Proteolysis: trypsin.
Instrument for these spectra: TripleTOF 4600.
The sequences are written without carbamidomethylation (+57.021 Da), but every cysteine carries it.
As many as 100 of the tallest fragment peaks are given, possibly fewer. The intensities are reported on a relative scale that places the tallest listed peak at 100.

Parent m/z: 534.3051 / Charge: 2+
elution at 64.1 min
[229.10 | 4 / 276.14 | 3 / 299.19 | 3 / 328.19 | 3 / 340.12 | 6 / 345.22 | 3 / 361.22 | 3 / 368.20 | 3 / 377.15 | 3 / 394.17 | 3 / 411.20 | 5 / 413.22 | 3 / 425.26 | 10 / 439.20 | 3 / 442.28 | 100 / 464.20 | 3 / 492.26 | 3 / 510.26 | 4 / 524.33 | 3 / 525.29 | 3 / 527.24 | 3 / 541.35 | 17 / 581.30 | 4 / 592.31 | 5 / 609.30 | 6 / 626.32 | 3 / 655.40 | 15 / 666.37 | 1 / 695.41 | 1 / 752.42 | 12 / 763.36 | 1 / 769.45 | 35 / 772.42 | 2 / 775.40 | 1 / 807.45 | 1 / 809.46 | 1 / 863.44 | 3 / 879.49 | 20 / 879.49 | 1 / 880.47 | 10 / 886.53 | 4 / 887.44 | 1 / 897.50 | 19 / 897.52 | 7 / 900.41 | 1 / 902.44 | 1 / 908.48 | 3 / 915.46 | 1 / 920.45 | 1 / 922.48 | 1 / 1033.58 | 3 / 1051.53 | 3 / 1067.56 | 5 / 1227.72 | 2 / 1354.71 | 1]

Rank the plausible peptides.
GLQNNVPGLR
Chance of being right: 99%
Next best: none in contention

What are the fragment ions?
  442.28 y(4)
  769.45 y(7)
  897.50 y(8)
  541.35 y(5)
  655.40 y(6)
  752.42 y(7)-NH3
  880.47 y(8)-NH3
  425.26 y(4)-NH3
  609.30 b(6)-NH3
  626.32 b(6)
  525.29 precursor-H2O++
  345.22 y(3)
  413.22 b(4)
  763.36 b(8)-NH3

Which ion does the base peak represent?
Identity of m/z 442.28: y(4) - the last 4 residues (PGLR), charge 1+.